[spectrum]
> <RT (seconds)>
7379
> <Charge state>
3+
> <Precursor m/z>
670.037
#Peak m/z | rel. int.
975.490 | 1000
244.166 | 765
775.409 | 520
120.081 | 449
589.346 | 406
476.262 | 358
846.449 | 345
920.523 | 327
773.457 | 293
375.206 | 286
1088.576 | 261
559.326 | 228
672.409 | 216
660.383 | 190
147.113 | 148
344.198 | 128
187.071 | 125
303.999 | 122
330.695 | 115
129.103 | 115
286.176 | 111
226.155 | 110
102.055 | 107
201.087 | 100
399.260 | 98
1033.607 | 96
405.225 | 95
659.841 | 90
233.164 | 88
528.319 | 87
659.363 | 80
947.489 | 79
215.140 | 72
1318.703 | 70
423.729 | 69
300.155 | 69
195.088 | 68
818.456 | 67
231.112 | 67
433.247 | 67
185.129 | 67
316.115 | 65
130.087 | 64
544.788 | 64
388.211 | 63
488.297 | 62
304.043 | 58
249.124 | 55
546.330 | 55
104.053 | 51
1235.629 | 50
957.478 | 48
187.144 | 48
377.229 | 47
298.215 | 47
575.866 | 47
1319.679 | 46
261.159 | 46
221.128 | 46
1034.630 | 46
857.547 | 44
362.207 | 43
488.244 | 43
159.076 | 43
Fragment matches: 102.055 immonium E, 104.053 immonium M, 120.081 immonium F, 129.103 y1-H2O, 130.087 y1-NH3, 147.113 y1, 159.076 int(AD-CO), 185.129 int(IA), 187.071 int(AD), 187.144 int(TL-CO), 195.088 b2, 201.087 int(AE), 215.140 int(TL), 221.128 int(FT-CO), 226.155 y2-H2O, 231.112 int(FT-H2O), 233.164 int(LF-CO), 244.166 y2, 249.124 int(FT), 261.159 int(LF), 286.176 b6-H2O++, 298.215 int(IAL), 300.155 int(LAD), 316.115 int(DAE), 330.695 b7++, 344.198 int(LFT-H2O), 362.207 int(LFT), 375.206 y3, 377.229 a4, 388.211 b8++, 399.260 int(TLAL), 405.225 b4, 423.729 b9++, 433.247 int(FTLA), 476.262 b5, 488.244 b10++, 488.297 y4, 544.788 b11++, 559.326 y5, 589.346 b6, 659.841 b13-H2O++, 660.383 b7, 672.409 y6, 773.457 y7, 775.409 b8, 818.456 a9, 846.449 b9, 920.523 y8, 947.489 a10, 957.478 b10-H2O, 975.490 b10, 1033.607 y9, 1088.576 b11, 1235.629 b12
Ranked matches:
  HGPIALADAELFTLALMPK (confidence 0.99)
Bond coverage: 16 of 18
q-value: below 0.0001
Source protein: Glutamine--fructose-6-phosphate aminotransferase [isomerizing] (glmS, A0AAI8MKF6)
Order not fixed by the main ion series: H1-G2, P3-I4

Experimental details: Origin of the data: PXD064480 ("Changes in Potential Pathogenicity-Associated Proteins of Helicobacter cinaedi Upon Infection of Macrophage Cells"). Sample: Helicobacter cinaedi CCUG 18818 = ATCC BAA-847. Experimental condition: strain: ATCC BAA-847. Proteolysis: trypsin. Source instrument: Q Exactive HF.